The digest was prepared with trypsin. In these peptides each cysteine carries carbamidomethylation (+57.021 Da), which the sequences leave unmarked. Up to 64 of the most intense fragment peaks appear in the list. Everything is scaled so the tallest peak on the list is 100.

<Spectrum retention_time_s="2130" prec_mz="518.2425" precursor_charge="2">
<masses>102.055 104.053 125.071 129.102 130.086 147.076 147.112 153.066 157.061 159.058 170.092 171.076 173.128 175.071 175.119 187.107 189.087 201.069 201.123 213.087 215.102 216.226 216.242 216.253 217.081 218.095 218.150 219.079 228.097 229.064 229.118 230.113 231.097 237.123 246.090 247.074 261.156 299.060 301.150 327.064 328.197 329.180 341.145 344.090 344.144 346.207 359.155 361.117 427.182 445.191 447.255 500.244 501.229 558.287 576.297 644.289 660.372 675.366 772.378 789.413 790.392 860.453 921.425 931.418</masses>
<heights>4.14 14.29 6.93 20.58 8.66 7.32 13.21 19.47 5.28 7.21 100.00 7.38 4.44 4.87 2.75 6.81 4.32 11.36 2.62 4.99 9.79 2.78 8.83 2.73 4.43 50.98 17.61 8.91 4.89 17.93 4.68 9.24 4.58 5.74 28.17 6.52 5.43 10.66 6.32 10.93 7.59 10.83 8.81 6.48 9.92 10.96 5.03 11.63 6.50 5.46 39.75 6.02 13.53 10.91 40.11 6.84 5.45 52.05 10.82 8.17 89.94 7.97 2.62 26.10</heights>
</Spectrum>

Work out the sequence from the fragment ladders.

In neutral form, the 2+ precursor at m/z 518.2425 has a mass of 1034.470 Da.

y series | from C-terminus | start H2O + H+ (19.018):
y1 147.112: +128.094 = K
y2 218.150: +71.038 = A
y3 346.207: +128.057 = Q
y4 447.255: +101.048 = T
y5 576.297: +129.042 = E
y6 675.366: +99.069 = V
y7 790.392: +115.026 = D
y8 921.425: +131.033 = M
What is left from the last y ion to MH+: 114.05 = N

b series (read from the N-terminus; start 1.007, a proton):
b2 246.090: +245.083 = perhaps M + N (order unknown)
b3 361.117: +115.027 = D

matched_peptide = NMDVETQAK; calculated_mass = 1034.470 Da.

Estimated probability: 99%
Interpreted peaks:
102.055	imm(E)
104.053	imm(M)
129.102	y1-H2O
130.086	y1-NH3
147.112	y1
187.107	internal DV-CO
201.123	y2-NH3
213.087	internal ET-H2O
215.102	internal DV
218.095	a2
218.150	y2
219.079	internal MD-CO
229.064	b2-NH3
229.118	internal VE
230.113	internal TQ
231.097	internal ET
246.090	b2
247.074	internal MD
301.150	internal TQA
328.197	y3-H2O
329.180	y3-NH3
341.145	internal ETQ-H2O
344.090	b3-NH3
344.144	internal DVE
346.207	y3
359.155	internal ETQ
361.117	b3
445.191	internal DVET
447.255	y4
558.287	y5-H2O
576.297	y5
675.366	y6
772.378	y7-H2O
790.392	y7
921.425	y8